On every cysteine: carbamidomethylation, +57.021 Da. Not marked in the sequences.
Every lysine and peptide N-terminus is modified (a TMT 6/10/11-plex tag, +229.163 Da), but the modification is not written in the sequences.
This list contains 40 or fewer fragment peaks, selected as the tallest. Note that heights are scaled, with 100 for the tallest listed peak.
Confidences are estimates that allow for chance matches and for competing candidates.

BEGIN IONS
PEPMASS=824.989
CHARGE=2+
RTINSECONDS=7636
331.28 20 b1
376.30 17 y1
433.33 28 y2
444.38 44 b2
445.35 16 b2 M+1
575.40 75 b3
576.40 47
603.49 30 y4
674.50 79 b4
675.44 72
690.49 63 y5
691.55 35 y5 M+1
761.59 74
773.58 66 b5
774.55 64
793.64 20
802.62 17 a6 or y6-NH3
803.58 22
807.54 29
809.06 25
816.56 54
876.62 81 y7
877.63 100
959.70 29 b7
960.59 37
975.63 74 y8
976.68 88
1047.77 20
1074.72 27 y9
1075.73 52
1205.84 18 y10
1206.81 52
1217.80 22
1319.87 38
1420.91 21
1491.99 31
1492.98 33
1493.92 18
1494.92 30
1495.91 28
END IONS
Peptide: TLMVVGESGLGK (prob. 0.99)
PTMs: only the fixed ones
Calculated mass: 1647.9635 Da
Specificity: one end was not made by the enzyme
Residues the ladder does not order: G6-E7, G9-L10

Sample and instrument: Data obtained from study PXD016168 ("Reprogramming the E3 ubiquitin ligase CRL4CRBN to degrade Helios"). This one is from Homo sapiens. Sample details: run type: fraction series; strain: Jurkat; material: cells; health: T-cell acute lymphoblastic leukemia cell line; time: 4 hours; tmt channels: vehicle (DMSO) x3, ALV1 1 µM, ALV2 1 µM; fraction: 18. For digestion, trypsin was used. Peptides were fragmented with CID and the spectra were recorded on Orbitrap Fusion Lumos. Expect fragment mass errors of up to 0.5 m/z.